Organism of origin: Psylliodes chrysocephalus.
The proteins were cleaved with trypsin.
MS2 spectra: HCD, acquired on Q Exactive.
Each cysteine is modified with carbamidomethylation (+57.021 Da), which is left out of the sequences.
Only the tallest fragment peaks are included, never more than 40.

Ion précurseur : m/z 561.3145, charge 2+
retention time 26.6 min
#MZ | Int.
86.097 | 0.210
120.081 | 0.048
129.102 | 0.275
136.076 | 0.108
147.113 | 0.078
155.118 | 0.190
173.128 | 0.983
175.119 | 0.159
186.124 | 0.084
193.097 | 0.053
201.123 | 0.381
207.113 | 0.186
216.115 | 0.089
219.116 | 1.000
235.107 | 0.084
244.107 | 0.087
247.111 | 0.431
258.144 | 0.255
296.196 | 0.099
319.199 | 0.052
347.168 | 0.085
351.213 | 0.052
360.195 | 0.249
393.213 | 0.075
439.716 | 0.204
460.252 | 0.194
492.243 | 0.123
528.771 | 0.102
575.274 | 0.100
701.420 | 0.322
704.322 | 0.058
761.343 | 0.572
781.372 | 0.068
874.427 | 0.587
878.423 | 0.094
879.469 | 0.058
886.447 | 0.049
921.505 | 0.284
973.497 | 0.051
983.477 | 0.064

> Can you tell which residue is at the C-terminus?
K (lysine).

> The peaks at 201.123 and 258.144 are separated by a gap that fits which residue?
It works out to 57.021, which fits glycine (G) (residue mass 57.021).

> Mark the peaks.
{"86.097": "imm L/I", "129.102": "y1-H2O", "136.076": "imm Y", "147.113": "y1", "173.128": "a2", "201.123": "b2", "258.144": "b3", "319.199": "y3", "351.213": "y7++", "701.420": "y7", "921.505": "y9"}

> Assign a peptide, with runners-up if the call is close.
TVGYPTAIATK (confidence 0.99)
Likely interfering peptide: M[Oxidation]VLGEDIGDR, 2+, precursor 560.77. Ions: y1 175.119, b2 247.111, y3 347.168, b3 360.195, y4 460.252, y5 575.274, y6 704.322, y7 761.343, y8 874.427, y9 973.497